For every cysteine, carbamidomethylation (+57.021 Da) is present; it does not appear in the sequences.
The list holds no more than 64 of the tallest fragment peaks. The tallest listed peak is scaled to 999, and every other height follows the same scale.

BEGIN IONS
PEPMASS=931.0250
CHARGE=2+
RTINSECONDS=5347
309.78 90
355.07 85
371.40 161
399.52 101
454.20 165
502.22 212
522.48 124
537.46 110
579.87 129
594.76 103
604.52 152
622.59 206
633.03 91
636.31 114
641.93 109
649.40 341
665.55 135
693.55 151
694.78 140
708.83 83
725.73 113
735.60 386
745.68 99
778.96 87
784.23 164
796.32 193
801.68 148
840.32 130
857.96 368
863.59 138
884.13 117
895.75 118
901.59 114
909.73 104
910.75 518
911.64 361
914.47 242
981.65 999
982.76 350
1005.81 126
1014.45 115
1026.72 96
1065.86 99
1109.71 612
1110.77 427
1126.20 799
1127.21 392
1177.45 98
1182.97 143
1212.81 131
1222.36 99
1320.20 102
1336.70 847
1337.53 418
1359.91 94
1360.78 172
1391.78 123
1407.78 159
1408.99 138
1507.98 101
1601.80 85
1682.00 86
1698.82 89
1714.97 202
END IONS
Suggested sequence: LGLAVANLQANFFNQIK [confident]
Modifications: none
Formula: C86H137N23O23
Error: +5.2 ppm
Share of listed intensity explained: 49%
Cleavages seen: 11 of 16
Protein's organism: Rhizobium leguminosarum
Precursor neutral mass: 1860.035 Da
Order taken from the database: L1-A4, N7-L8, N14-Q15
Matched peaks: 355.07 b4 | 454.20 b5 | 502.22 y4 | 622.59 b7-NH3 | 649.40 y5 | 796.32 y6 | 863.59 b9-NH3 | 910.75 y7 | 911.64 y7 iso1 | 981.65 y8 | 982.76 y8 iso1 | 1109.71 y9 | 1110.77 y9 iso1 | 1212.81 b12 | 1336.70 y11 | 1337.53 y11 iso1 | 1359.91 b13 | 1407.78 y12 | 1601.80 b15 | 1714.97 b16

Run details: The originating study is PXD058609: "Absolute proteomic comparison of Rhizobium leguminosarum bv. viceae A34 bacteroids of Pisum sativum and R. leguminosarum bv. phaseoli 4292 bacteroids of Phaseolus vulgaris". Sample conditions: material: root nodule bacteroids. Enzyme used for proteolysis: trypsin. The peptide ions were fragmented by CID; the mass spectrometer was LTQ Orbitrap. Fragment masses are of low resolution, good to about 0.5 m/z.